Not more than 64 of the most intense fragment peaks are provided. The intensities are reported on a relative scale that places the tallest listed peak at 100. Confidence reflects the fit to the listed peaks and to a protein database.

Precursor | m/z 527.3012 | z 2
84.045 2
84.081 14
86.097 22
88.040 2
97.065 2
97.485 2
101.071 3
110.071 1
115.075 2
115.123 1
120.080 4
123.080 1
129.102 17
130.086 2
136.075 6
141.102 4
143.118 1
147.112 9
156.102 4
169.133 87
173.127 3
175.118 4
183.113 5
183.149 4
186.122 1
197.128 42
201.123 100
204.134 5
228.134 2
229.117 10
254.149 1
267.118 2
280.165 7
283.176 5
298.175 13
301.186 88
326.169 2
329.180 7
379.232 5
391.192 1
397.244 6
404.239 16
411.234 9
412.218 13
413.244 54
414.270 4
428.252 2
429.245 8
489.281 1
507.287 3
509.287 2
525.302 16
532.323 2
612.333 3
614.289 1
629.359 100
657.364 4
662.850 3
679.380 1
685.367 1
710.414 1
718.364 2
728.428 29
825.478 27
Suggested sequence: DIPVTVQPGK (very high)
Modified residues: none
Molecular formula: C47H80N12O15
Calculated mass: 1052.5866 Da
Explained intensity: 89%
Bond coverage: 7 of 9
Measured neutral mass: 1052.588 Da
Ion assignments: 629.359 [y6]; 201.123 [a2]; 301.186 [y3]; 169.133 [internal-PV-CO]; 413.244 [y8^2]; 197.128 [internal-PV]; 728.428 [y7]; 825.478 [y8]; 86.097 [immonium L/I]; 129.102 [y1-H2O]; 404.239 [y8-H2O^2]; 525.302 [internal-PVTVQ]; 84.081 [immonium K-NH3]; 412.218 [y4-NH3]; 298.175 [a3]; 229.117 [b2]; 411.234 [y4-H2O]; 147.112 [y1]; 429.245 [y4]; 329.180 [internal-TVQ]; 397.244 [internal-PVTV]; 204.134 [y2]; 283.176 [y3-H2O]; 612.333 [y6-NH3]; 101.071 [immonium Q]; 130.086 [y1-NH3]; 84.045 [immonium Q-NH3]; 228.134 [internal-VQ]; 428.252 [internal-VTVQ]; 326.169 [b3]; 88.040 [a1]; 710.414 [y7-H2O]; 186.122 [y2-H2O]

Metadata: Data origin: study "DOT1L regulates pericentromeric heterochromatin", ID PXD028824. The sample was taken from Mus musculus. The study asks how the histone methyltransferase DOT1L promotes transcription of pericentromeric major satellite repeats in mouse embryonic stem cells and embryos. A co-immunoprecipitation of HA-tagged DOT1L from embryonic stem cells was analysed by mass spectrometry to identify interacting proteins such as the chromatin remodeler SMARCA5. Sample conditions: material: embryonic stem cells. The protease used was trypsin. Tandem mass spectra were obtained on Q Exactive Plus.